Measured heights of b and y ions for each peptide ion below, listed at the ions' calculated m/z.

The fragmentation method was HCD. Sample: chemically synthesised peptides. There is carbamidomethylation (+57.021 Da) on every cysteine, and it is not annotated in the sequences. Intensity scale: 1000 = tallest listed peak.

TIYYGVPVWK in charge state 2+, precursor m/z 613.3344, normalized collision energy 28
147.11|20 y1,
215.14|410 b2,
333.19|110 y2,
378.20|120 b3,
506.27|40 y8^2,
529.31|530 y4,
628.38|40 y5,
685.40|490 y6,
848.47|430 y7,
1011.53|1000 y8

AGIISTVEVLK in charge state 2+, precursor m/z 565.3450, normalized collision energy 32
129.07|20 b2,
147.11|120 y1,
242.15|550 b3,
260.20|140 y2,
355.23|70 b4,
359.27|120 y3,
488.31|100 y4,
587.38|100 y5,
688.42|230 y6,
775.46|1000 y7,
888.54|570 y8,
1058.65|20 y10

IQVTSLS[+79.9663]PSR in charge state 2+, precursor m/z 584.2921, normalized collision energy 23
175.12|100 y1,
242.15|910 b2,
341.22|280 b3,
359.20|100 y3,
442.27|50 b4,
463.72|30 y8^2,
526.20|90 y4,
527.75|270 y9^2,
529.30|30 b5,
639.29|70 y5,
726.32|170 y6,
809.38|30 b7,
827.37|580 y7,
906.43|60 b8,
926.43|1000 y8,
993.47|20 b9